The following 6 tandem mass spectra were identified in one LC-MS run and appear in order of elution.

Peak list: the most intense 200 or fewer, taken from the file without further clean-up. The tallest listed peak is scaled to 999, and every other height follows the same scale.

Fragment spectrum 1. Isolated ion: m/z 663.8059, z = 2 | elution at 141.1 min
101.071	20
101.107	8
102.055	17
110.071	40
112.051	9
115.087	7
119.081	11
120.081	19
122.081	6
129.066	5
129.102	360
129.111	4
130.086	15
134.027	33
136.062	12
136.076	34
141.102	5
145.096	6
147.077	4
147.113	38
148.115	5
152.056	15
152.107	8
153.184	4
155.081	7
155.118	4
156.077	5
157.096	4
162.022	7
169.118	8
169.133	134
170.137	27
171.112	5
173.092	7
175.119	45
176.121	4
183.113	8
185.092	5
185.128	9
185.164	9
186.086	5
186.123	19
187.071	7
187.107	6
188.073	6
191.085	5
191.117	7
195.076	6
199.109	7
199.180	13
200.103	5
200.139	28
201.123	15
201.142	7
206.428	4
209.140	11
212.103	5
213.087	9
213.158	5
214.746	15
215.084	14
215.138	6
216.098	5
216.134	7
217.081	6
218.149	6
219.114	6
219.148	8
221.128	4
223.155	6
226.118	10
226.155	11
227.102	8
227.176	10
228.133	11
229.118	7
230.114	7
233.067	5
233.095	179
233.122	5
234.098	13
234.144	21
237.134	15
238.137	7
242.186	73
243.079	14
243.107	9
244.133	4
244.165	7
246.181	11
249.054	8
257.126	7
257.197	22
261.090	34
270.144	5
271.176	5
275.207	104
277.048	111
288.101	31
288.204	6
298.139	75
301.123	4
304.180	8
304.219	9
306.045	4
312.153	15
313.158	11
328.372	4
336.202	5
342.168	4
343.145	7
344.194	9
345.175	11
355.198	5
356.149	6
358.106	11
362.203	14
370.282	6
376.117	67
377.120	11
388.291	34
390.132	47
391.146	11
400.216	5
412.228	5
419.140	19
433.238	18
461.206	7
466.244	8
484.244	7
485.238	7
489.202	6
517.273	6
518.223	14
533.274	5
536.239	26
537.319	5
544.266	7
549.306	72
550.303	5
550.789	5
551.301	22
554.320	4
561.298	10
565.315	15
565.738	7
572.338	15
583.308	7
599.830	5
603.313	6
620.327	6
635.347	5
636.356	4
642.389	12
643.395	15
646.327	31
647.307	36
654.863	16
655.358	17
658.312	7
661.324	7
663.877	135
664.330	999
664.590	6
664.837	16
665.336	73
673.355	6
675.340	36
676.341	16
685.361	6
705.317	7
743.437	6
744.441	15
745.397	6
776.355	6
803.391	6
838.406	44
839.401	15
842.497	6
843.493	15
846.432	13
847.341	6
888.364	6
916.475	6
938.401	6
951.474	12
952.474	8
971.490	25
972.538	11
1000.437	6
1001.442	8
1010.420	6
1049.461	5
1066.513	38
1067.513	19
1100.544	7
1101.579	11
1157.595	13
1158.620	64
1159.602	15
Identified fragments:
147.113  y1 +K
234.144  y2 +S
362.203  y3 +Q
433.238  y4 +A
561.298  y5 +Q
675.340  y6 +N
838.406  y7 +Y
1066.513  y9 +DL
261.090  b2 +C(cm)V
376.117  b3 +D
489.202  b4 +L
129.102  y1-H2O
130.086  y1-NH3
216.134  y2-H2O
344.194  y3-H2O
345.175  y3-NH3
544.266  y5-NH3
658.312  y6-NH3
243.079  b2-H2O
358.106  b3-H2O
134.027  a1
233.095  a2
461.206  a4
101.071  imm(Q)
101.107  imm(K)
136.076  imm(Y)
148.115  y1 isotope
234.098  a2 isotope
377.120  b3 isotope
676.341  y6 isotope
1067.513  y9 isotope
Matches:
#1 C(cm)VDLYNQAQSK (99%)
Calculated mass: 1325.5922 Da | Precursor mass error: +3.8 ppm | Precursor neutral mass: 1325.597 Da

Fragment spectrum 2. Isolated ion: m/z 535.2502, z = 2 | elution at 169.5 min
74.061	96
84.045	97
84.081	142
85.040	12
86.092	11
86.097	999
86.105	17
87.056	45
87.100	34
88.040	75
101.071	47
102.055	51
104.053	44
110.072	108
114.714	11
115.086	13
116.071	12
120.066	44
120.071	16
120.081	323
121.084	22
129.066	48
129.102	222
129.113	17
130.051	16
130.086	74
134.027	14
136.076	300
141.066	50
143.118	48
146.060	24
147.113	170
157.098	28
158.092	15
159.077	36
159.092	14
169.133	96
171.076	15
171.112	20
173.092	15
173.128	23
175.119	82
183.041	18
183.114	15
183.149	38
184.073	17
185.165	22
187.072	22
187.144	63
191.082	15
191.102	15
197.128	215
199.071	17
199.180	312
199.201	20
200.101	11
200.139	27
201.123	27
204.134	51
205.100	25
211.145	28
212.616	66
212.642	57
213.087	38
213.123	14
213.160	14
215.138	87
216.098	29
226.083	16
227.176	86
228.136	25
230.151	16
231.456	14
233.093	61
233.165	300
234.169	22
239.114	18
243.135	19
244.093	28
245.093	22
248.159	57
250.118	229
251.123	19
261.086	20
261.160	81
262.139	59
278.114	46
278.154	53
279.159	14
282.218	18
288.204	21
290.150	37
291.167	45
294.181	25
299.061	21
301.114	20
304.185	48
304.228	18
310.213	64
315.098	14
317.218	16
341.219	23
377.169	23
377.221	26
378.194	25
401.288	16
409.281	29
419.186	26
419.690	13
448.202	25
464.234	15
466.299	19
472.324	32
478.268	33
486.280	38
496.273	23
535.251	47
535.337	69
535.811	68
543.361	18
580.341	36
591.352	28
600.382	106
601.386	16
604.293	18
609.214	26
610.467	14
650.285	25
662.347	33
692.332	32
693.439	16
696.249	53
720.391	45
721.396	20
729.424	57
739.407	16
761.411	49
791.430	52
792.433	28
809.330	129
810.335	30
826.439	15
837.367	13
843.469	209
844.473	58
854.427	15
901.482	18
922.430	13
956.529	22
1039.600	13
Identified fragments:
147.113  y1 +K
262.139  y2 +D
377.169  y3 +D
448.202  y4 +A
609.214  y5 +C(cm)
696.249  y6 +S
809.330  y7 +L
922.430  y8 +I
261.160  b2 +FI
129.102  y1-H2O
130.086  y1-NH3
233.165  a2
84.081  imm(K-NH3)
86.097  imm(L/I)
88.040  imm(D)
120.081  imm(F)
87.100  imm(L/I) isotope
121.084  imm(F) isotope
234.169  a2 isotope
810.335  y7 isotope
Matches:
#1 FILSC(cm)ADDK (90%)
Calculated mass: 1068.4798 Da | Precursor mass error: +5.7 ppm | Protein match: Platelet-activating factor acetylhydrolase IB subunit beta (Pafah1b1, P63005) | Precursor neutral mass: 1068.486 Da

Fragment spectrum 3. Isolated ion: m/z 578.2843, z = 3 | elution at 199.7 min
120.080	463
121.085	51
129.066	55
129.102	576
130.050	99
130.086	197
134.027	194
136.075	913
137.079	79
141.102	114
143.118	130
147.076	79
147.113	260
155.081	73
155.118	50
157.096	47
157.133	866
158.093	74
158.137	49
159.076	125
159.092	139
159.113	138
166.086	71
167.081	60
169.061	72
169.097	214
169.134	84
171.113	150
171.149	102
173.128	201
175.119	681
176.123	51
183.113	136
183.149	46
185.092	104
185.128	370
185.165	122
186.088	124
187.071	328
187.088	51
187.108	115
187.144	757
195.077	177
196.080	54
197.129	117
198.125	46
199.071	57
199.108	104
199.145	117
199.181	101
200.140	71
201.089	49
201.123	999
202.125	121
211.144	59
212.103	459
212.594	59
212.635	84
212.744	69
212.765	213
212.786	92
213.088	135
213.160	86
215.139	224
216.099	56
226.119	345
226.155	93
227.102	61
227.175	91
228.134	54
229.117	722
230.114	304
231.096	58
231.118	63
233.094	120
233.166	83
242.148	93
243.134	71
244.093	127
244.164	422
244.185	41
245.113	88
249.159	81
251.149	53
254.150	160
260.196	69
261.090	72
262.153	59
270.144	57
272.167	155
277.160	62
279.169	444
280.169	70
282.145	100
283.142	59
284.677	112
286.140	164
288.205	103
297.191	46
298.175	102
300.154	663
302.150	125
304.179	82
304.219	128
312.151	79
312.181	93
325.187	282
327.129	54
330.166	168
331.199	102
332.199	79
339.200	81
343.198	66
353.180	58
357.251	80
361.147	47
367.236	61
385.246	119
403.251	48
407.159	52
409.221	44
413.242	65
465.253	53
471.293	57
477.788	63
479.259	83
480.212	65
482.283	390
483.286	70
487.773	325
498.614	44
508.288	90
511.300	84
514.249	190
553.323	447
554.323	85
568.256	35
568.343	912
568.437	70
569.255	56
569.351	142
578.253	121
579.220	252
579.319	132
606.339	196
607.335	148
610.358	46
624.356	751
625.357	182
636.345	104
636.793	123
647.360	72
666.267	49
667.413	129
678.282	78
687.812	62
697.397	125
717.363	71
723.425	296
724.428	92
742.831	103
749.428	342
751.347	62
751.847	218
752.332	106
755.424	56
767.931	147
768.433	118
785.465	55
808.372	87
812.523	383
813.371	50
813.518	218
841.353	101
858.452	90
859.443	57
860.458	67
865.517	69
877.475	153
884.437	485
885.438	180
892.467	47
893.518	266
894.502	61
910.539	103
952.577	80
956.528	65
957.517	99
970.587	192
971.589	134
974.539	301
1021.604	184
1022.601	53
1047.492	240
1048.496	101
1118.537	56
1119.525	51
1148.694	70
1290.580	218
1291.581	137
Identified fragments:
175.119  y1 +R
312.181  y2 +H
482.283  y4 +GL
553.323  y5 +A
277.160  y5^2+
624.356  y6 +A
723.425  y7 +V
884.437  y8 +C(cm)
1047.492  y9 +Y
1118.537  y10 +A
1290.580  y12 +GD
229.117  b2 +VE
330.166  b3 +T
158.093  y1-NH3
465.253  y4-NH3
607.335  y6-NH3
636.793  y12-H2O^2+
808.372  y15-H2O^2+
312.151  b3-H2O
201.123  a2
244.093  internal-GDA
286.140  internal-IGD
407.159  internal-GDAY
136.075  imm(Y)
137.079  imm(Y) isotope
176.123  y1 isotope
202.125  a2 isotope
483.286  y4 isotope
554.323  y5 isotope
625.357  y6 isotope
724.428  y7 isotope
885.438  y8 isotope
1048.496  y9 isotope
1291.581  y12 isotope
Matches:
#1 VETIGDAYC(cm)VAAGLHR (99%)
Calculated mass: 1731.8250 Da | Precursor mass error: +3.5 ppm | Protein match: guanylate cyclase (GUCY1A2, F7FXA6) | Precursor neutral mass: 1731.831 Da
Probably co-isolated: AIGTPSVGVLLK, charge 2, m/z 577.86; its peaks: y1 147.113, b2 185.128, b3 242.148, y2 260.196, b4 343.198, y8 812.523, y10 970.587

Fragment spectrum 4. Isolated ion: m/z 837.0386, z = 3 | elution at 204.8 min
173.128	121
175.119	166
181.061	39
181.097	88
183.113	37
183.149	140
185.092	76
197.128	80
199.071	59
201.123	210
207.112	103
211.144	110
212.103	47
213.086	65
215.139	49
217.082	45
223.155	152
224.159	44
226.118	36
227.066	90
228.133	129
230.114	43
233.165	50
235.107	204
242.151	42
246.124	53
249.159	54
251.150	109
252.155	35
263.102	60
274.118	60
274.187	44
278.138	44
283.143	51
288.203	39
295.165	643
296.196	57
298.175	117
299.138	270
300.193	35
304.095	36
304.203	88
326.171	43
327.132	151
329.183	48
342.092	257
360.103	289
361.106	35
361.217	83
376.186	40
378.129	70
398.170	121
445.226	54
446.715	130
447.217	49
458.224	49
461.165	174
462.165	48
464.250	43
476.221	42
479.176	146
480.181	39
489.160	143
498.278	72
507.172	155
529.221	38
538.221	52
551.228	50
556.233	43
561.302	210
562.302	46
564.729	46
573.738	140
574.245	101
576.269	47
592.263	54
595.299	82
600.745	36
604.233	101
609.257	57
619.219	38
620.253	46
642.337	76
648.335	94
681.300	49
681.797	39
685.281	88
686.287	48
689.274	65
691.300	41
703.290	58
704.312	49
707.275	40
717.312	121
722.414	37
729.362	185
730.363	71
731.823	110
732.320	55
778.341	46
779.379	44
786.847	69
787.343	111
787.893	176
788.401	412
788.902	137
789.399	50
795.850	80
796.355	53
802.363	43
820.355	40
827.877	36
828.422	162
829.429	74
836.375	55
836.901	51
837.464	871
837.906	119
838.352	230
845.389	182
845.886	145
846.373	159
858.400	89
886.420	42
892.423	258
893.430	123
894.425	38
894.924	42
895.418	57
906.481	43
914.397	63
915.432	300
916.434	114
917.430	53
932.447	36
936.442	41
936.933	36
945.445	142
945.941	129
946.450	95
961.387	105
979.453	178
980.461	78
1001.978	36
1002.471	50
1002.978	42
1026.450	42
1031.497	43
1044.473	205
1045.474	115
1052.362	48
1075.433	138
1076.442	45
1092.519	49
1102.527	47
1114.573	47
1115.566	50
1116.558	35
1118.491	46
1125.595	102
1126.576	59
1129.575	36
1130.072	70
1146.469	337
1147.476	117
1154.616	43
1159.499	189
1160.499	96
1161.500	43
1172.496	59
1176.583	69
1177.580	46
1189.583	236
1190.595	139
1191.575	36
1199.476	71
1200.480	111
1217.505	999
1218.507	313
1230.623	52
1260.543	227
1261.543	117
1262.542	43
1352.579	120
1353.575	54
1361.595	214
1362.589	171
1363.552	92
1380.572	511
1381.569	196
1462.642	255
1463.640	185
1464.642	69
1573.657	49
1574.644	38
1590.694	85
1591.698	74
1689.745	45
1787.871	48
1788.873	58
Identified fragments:
464.250  y4
561.302  y5 +P
648.335  y6 +S
892.423  y8 +PM(ox)
446.715  y8^2+
979.453  y9 +S
1189.583  y11 +PL
595.299  y11^2+
235.107  b2 +YA
398.170  b3 +Y
778.341  y7-NH3
828.422  y8-CH4SO
1125.595  y11-CH4SO
207.112  a2
447.217  y8^2+ isotope
562.302  y5 isotope
829.429  y8-CH4SO isotope
893.430  y8 isotope
894.425  y8 2nd isotope
980.461  y9 isotope
1190.595  y11 isotope
Matches:
#1 YAYFNGC(cm)SSPTAPLSPM(ox)SPPGYK (90%)
Calculated mass: 2508.0977 Da | Precursor mass error: -1.5 ppm | Precursor neutral mass: 2508.094 Da

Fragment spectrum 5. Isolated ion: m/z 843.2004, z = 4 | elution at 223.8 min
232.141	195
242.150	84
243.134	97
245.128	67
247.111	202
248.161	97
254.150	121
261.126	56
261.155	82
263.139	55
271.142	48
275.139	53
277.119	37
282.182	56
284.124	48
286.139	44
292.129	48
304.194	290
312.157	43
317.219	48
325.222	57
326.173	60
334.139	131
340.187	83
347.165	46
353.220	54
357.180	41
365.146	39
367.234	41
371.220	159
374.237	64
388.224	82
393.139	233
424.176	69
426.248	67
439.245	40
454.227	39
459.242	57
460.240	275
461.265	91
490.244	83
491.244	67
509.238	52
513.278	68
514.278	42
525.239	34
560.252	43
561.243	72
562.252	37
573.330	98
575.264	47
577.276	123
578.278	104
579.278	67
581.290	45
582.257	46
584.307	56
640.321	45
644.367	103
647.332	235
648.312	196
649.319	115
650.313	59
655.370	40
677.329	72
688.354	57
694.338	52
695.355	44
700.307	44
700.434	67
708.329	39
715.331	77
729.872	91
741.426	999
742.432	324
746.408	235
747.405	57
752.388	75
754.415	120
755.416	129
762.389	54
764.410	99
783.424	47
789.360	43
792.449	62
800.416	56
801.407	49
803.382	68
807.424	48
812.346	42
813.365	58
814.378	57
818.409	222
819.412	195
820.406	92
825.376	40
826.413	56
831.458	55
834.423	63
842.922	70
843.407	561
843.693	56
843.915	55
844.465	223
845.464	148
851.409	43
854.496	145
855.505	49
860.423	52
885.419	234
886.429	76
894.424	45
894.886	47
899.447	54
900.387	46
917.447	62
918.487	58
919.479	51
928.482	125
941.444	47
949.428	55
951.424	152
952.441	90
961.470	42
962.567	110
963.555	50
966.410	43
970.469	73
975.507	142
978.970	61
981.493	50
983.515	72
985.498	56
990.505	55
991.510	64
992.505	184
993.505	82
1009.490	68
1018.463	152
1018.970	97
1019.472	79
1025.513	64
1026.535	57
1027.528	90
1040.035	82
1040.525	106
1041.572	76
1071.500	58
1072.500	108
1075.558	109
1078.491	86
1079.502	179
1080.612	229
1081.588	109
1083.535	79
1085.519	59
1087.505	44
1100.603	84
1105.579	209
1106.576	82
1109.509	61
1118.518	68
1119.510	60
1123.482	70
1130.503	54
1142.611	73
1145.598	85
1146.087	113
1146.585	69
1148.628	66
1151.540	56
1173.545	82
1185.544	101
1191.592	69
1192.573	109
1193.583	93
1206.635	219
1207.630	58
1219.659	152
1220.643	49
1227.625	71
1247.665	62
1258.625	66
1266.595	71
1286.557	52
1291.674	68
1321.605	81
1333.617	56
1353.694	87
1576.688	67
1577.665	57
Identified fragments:
232.141  y2 +GR
347.165  y3 +D
460.240  y4 +L
573.330  y5 +L
644.367  y6 +A
741.426  y7 +P
371.220  y7^2+
854.496  y8 +I
1080.612  y10 +PE
1291.674  y12 +PN
647.332  y17^3+
1027.528  y18^2+ +N
792.449  b7
962.567  b9 +GL
1148.628  b10 +W
1219.659  b11 +A
1040.035  b18^2+
1145.598  b20^2+ +PN
1258.625  b22^2+ +PE
831.458  b8-H2O
286.139  internal-LDG
454.227  internal-NPEI
742.432  y7 isotope
855.505  y8 isotope
Matches:
#1 VLLSLEHGLWAPNLHFHNPNPEIPALLDGR (90%)
Calculated mass: 3368.7782 Da | Precursor mass error: -1.7 ppm | Protein match: Fatty acid synthase (FASN, A0A8I3WB95) | Precursor neutral mass: 3368.772 Da
Probably co-isolated: GFEFTLM(ox)VVGESGLGK, charge 2, m/z 843.93; its peaks: b3 334.139, y4 374.237, y5 461.265, y9 845.464, y10 992.505, y11 1105.579, y12 1206.635, y13 1353.694

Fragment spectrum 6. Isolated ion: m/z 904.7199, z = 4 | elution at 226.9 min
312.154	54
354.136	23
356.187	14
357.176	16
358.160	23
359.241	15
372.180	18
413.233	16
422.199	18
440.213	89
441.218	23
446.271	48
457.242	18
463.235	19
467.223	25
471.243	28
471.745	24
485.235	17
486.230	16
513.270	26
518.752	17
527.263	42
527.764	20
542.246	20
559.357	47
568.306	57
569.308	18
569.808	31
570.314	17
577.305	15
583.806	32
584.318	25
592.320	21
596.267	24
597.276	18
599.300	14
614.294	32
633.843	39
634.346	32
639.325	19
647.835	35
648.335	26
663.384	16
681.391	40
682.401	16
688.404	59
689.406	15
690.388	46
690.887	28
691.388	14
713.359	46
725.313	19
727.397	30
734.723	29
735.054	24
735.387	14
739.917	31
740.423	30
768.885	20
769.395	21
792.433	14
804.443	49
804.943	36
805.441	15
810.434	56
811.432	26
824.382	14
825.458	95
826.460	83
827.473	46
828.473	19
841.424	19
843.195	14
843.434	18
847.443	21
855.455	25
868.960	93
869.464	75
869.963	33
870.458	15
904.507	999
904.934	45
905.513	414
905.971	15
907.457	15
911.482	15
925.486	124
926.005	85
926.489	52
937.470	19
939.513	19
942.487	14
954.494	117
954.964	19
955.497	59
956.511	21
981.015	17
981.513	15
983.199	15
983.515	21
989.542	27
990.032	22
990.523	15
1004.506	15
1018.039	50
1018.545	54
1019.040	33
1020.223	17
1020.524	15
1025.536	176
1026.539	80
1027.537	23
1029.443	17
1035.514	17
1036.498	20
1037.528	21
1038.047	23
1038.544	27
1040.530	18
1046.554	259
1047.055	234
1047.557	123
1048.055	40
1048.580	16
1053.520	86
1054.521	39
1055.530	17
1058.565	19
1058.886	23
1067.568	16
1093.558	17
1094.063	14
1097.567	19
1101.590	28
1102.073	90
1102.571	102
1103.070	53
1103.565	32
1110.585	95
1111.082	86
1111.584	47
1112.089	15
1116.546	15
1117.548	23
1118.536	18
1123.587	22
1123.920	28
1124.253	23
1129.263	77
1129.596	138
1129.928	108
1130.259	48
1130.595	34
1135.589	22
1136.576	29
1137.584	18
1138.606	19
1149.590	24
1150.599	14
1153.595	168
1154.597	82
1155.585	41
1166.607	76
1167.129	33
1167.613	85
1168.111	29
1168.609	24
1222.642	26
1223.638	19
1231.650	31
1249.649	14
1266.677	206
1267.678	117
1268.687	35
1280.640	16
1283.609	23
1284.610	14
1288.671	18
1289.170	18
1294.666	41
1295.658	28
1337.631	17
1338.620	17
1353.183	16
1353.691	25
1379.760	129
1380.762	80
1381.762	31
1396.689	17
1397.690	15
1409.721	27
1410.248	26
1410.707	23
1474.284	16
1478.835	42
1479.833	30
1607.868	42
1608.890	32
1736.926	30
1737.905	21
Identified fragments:
359.241  y3 +LAR
446.271  y4 +S
559.357  y5 +L
688.404  y6 +E
825.458  y7 +H
413.233  y7^2+
954.494  y8 +E
1025.536  y9 +A
513.270  y9^2+
1153.595  y10 +Q
577.305  y10^2+
1266.677  y11 +L
633.843  y11^2+
1379.760  y12 +I
690.388  y12^2+
1478.835  y13 +V
739.917  y13^2+
1607.868  y14 +E
804.443  y14^2+
1736.926  y15 +E
868.960  y15^2+
989.542  y17^2+ +QL
1018.039  y18^2+ +G
1046.554  y19^2+ +G
1110.585  y20^2+ +Q
1167.129  y21^2+ +L
1288.671  y23^2+ +DQ
1353.183  y24^2+ +E
1409.721  y25^2+ +L
1058.565  y28^3+ +VQK
1129.263  y30^3+ +PD
542.246  b5
911.482  b8 +QKL
1040.530  b9 +E
1283.609  b11 +DQ
1396.689  b12 +L
937.470  y8-NH3
1135.589  y10-H2O
1136.576  y10-NH3
1249.649  y11-NH3
981.015  y17-NH3^2+
1038.047  y19-NH3^2+
1101.590  y20-H2O^2+
1102.073  y20-NH3^2+
1222.642  y22-NH3^2+
312.154  internal-PDV
357.176  internal-DQL
358.160  internal-LED
440.213  internal-PDVQ
467.223  internal-HELS
471.243  internal-LEEV
485.235  internal-DQLQ
568.306  internal-PDVQK
681.391  internal-PDVQKL
441.218  internal-PDVQ isotope
569.308  internal-PDVQK isotope
634.346  y11^2+ isotope
682.401  internal-PDVQKL isotope
689.406  y6 isotope
690.887  y12^2+ isotope
691.388  y12^2+ 2nd isotope
740.423  y13^2+ isotope
804.943  y14^2+ isotope
805.441  y14^2+ 2nd isotope
826.460  y7 isotope
869.464  y15^2+ isotope
869.963  y15^2+ 2nd isotope
870.458  y15^2+ 3rd isotope
955.497  y8 isotope
981.513  y17-NH3^2+ isotope
1018.545  y18^2+ isotope
1019.040  y18^2+ 2nd isotope
1026.539  y9 isotope
1027.537  y9 2nd isotope
1038.544  y19-NH3^2+ isotope
1047.055  y19^2+ isotope
1047.557  y19^2+ 2nd isotope
1048.055  y19^2+ 3rd isotope
1102.571  y20-NH3^2+ isotope
1103.070  y20-NH3^2+ 2nd isotope
1103.565  y20-NH3^2+ 3rd isotope
1111.082  y20^2+ isotope
1111.584  y20^2+ 2nd isotope
1112.089  y20^2+ 3rd isotope
1129.596  y30^3+ isotope
1129.928  y30^3+ 2nd isotope
1130.259  y30^3+ 3rd isotope
1137.584  y10-NH3 isotope
1154.597  y10 isotope
1267.678  y11 isotope
1268.687  y11 2nd isotope
1284.610  b11 isotope
1289.170  y23^2+ isotope
1353.691  y24^2+ isotope
1380.762  y12 isotope
1381.762  y12 2nd isotope
1397.690  b12 isotope
1479.833  y13 isotope
Matches:
#1 TEPDVQKLEDQLQGGQLEEVILQAEHELSLAR (99%)
Calculated mass: 3614.8428 Da | Precursor mass error: +2.1 ppm | Protein match: NADH dehydrogenase [ubiquinone] 1 alpha subcomplex subunit 5 (NDUFA5, F7GKU5) | Precursor neutral mass: 3614.850 Da

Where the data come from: Organisms in this study: Callithrix jacchus and Mus musculus. Conditions of this sample: health: normal; time: adult; extract: postsynaptic density fraction. The enzyme used for digestion was trypsin. The mass spectrometer used was Q Exactive HF-X, with HCD as the fragmentation method.